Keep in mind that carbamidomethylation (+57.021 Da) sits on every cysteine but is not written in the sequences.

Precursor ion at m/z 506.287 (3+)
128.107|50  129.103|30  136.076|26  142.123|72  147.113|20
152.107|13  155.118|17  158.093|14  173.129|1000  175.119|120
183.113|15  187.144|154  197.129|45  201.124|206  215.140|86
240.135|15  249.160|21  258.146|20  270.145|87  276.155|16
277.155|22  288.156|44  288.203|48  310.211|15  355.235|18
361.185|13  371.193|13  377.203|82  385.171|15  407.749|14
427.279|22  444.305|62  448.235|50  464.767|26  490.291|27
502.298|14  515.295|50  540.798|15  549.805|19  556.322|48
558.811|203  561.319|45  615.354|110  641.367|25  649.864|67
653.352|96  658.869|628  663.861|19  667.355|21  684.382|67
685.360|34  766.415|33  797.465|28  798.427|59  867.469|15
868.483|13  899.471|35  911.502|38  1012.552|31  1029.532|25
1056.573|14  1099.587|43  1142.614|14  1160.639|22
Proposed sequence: SLSLSTNLQERLR
How sure: 0.99
Elemental formula: C63H113N21O22; Calculated mass: 1515.8369 Da; Intensity explained: 69%; Backbone bonds with an ion: 9 of 12; Source protein: Interferon alpha-1/13 (IFNA1, P01562); Species: Homo sapiens
Peak identities: 175.119 (y1 +R), 288.203 (y2 +L), 444.305 (y3 +R), 407.749 (y6(2+) +LQE), 464.767 (y7(2+) +N), 515.295 (y8(2+) +T), 558.811 (y9(2+) +S), 615.354 (y10(2+) +L), 658.869 (y11(2+) +S), 201.124 (b2 +SL), 288.156 (b3 +S), 158.093 (y1-17), 427.279 (y3-17), 556.322 (y4-17), 684.382 (y5-17), 797.465 (y6-17), 911.502 (y7-17), 1012.552 (y8-17), 1099.587 (y9-17), 549.805 (y9-18(2+)), 649.864 (y11-18(2+)), 183.113 (b2-18), 270.145 (b3-18), 173.129 (a2), 371.193 (int. LQE)

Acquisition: Sample source (organism): Homo sapiens. Proteolysis was carried out with trypsin. MS2 fragmentation method: HCD.